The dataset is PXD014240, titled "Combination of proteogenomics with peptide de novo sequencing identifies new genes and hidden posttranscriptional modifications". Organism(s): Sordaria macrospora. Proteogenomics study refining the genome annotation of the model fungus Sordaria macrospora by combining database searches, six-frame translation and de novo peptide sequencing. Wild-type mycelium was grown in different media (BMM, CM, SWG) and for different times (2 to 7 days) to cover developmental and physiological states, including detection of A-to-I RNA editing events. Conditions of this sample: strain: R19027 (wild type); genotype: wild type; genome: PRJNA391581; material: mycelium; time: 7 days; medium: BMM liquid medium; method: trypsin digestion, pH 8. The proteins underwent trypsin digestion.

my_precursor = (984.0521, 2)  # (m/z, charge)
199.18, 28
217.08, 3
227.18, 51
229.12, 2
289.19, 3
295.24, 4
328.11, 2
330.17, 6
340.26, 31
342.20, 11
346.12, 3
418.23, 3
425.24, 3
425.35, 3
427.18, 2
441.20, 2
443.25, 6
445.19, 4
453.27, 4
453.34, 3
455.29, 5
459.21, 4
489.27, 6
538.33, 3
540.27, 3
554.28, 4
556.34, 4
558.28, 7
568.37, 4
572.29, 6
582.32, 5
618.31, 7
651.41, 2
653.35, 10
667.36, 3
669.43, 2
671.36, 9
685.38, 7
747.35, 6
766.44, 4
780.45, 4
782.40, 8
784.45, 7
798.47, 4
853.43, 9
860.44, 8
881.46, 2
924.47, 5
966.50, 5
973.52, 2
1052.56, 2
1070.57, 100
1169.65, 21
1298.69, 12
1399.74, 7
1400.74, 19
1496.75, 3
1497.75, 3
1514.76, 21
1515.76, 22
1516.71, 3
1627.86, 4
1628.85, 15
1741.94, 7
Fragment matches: y3 at 289.19, y4 at 418.23, y5 at 489.27, y6 at 618.31, y7 at 747.35, y8 at 860.44, y9 at 973.52, y10 at 1070.57, y11 at 1169.65, y12 at 1298.69, y13 at 1399.74, y14 at 1514.76, y15 at 1627.86, b2 at 227.18, b3 at 340.26, b4 at 453.34, b5 at 568.37, b6 at 669.43, b7 at 798.47, y10-H2O at 1052.56, y14-H2O at 1496.75, y14-NH3 at 1497.75, b6-H2O at 651.41, b7-H2O at 780.45, a2 at 199.18, a4 at 425.35, DT internal at 217.08, LD internal at 229.12, DTE-H2O internal at 328.11, LDT internal at 330.17, LLD internal at 342.20, DTE internal at 346.12, LLDT internal at 443.25, DTEV internal at 445.19, PILE internal at 453.27, ILLD internal at 455.29, LDTE internal at 459.21, PILEE internal at 582.32, PILEEA internal at 653.35, y14 isotope at 1515.76
ID: LILLDTEVPILEEAEAAK
Confidence: secure, 99%
Modifications: none
Precursor error: +1.1 ppm
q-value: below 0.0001
From protein: Amidohydrolase-related domain-containing protein (SMACR_02181, A0A8S8ZTF0)
Species: Sordaria macrospora
Observed mass: 1966.090 Da
Order taken from the database: A16-K18